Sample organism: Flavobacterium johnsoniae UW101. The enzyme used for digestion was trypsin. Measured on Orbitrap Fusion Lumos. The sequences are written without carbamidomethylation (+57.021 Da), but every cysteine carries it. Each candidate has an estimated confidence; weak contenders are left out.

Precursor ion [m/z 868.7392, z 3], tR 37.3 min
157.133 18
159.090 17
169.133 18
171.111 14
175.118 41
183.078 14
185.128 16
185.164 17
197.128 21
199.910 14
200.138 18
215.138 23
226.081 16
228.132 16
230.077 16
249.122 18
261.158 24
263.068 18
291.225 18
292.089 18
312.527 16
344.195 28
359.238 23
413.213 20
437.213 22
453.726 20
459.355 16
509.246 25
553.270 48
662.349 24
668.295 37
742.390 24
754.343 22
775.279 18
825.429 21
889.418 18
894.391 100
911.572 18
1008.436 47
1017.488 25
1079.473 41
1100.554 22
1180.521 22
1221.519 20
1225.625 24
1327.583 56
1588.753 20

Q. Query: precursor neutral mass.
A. Computed: 2603.196 Da. Method: (m/z − 1.00728) × 3.

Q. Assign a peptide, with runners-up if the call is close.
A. {"LRM[Oxidation]PLDM[Oxidation]QFIFTANPEDYTNR": "99%"}

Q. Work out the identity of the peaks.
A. 175.118 y1, 249.122 int FT, 261.158 int FI, 263.068 int DM[Oxidation], 509.246 b8²⁺, 553.270 y4, 668.295 y5, 742.390 b6, 825.429 b7-CH4SO, 889.418 b7, 894.391 y7, 1008.436 y8, 1017.488 b8, 1079.473 y9, 1100.554 b9-CH4SO, 1180.521 y10, 1327.583 y11